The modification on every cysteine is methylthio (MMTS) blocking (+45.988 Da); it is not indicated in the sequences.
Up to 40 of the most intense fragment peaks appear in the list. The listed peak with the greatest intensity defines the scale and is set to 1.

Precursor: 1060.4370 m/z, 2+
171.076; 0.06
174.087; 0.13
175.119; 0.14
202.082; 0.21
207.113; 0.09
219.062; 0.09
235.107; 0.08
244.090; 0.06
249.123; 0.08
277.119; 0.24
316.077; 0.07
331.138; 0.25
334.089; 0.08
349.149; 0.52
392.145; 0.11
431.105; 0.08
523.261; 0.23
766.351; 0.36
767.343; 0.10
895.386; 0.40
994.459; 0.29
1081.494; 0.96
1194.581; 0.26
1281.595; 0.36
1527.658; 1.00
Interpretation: NSFEDPCSLSVENENYAR
Posterior probability: 0.99
Close rivals: n/a
PTMs: only the fixed ones
Elemental formula: C87H130N24O34S2
Share of listed intensity explained: 94%
Bond coverage: 11 of 17
Taxon: Homo sapiens
Precursor neutral mass: 2118.859 Da
Residues the ladder does not order: N1-S2, E4-D5, P6-C7, N13-E14, N15-A17
Peak identities:
175.119: y1
523.261: y4
766.351: y6
895.386: y7
994.459: y8
1081.494: y9
1194.581: y10
1281.595: y11
1527.658: y13
202.082: b2
349.149: b3
331.138: b3-H2O
174.087: a2
207.113: int. SF-CO
235.107: int. SF
249.123: int. FE-CO
277.119: int. FE
316.077: int. PCS-H2O
334.089: int. PCS
392.145: int. FED

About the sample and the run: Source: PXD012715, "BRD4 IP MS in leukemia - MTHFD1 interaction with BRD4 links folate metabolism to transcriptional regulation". Organism of origin: Homo sapiens. Experimental condition: material: nuclear extract of leukemia cells; treatment: IgG control pull-down; extract: BRD4 immunopurification, on-bead digest. Peptides were produced with trypsin as the protease. The measurements used Q Exactive as the mass spectrometer and HCD for fragmentation.